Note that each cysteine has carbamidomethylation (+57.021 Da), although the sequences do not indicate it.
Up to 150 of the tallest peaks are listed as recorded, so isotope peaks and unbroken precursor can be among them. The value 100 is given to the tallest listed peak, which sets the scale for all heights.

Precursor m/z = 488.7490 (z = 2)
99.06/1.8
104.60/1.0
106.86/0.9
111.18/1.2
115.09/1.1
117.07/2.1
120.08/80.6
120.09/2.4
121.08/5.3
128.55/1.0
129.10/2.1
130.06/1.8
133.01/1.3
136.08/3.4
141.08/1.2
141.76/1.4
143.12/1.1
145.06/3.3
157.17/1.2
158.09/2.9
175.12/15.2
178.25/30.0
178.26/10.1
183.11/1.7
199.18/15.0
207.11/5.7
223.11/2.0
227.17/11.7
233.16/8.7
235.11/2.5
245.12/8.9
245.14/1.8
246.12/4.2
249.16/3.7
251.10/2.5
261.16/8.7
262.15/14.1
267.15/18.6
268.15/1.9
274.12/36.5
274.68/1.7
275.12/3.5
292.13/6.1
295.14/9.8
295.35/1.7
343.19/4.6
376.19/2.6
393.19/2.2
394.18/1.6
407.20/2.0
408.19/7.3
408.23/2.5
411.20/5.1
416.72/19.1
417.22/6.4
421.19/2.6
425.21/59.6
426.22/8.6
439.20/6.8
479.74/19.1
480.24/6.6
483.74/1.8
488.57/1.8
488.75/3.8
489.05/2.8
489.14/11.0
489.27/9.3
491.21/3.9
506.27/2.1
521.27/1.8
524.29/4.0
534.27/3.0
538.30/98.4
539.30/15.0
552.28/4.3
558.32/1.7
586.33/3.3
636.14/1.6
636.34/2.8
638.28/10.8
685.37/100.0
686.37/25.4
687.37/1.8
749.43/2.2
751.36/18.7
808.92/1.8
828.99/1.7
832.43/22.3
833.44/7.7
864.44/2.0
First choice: GSFFLYSR - confident
PTMs: none
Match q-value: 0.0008
Protein: Immunoglobulin heavy constant gamma 4 (IGHG4, P01861)
Protein's organism: Homo sapiens
Precursor neutral mass: 975.483 Da
Termini: one end was not made by the enzyme
Order not shown by the fragments: G1-S2
Peak identities: 685.37 -> y5, 538.30 -> y4, 120.08 -> immonium F, 425.21 -> y3, 274.12 -> b3-18, 686.37 -> y5 13C, 832.43 -> y6, 416.72 -> y6^2, 479.74 -> precursor-18^2, 267.15 -> internal FF-28, 175.12 -> y1, 539.30 -> y4 13C, 262.15 -> y2, 295.14 -> internal FF, 245.12 -> y2-17, 233.16 -> internal FL-28, 261.16 -> internal FL, 426.22 -> y3 13C, 833.44 -> y6 13C, 408.19 -> y3-17, 439.20 -> b4, 480.24 -> precursor-18^2 13C, 417.22 -> y6^2 13C, 292.13 -> b3, 207.11 -> internal SF-28, 121.08 -> immonium F 13C, 411.20 -> a4, 343.19 -> y5^2, 552.28 -> b5, 524.29 -> a5, 488.75 -> precursor^2, 275.12 -> b3-18 13C, 136.08 -> immonium Y, 145.06 -> b2, 534.27 -> b5-18, 158.09 -> y1-17, 421.19 -> b4-18, 235.11 -> internal SF, 408.23 -> internal FFL, 251.10 -> internal YS, 117.07 -> a2, 223.11 -> internal YS-28, 407.20 -> y3-18, 268.15 -> internal FF-28 13C, 521.27 -> y4-17, 687.37 -> y5 13C2

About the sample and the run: The material is from Homo sapiens. Enzyme used for proteolysis: trypsin. The mass spectrometer used was Orbitrap Fusion Lumos, with HCD as the fragmentation method.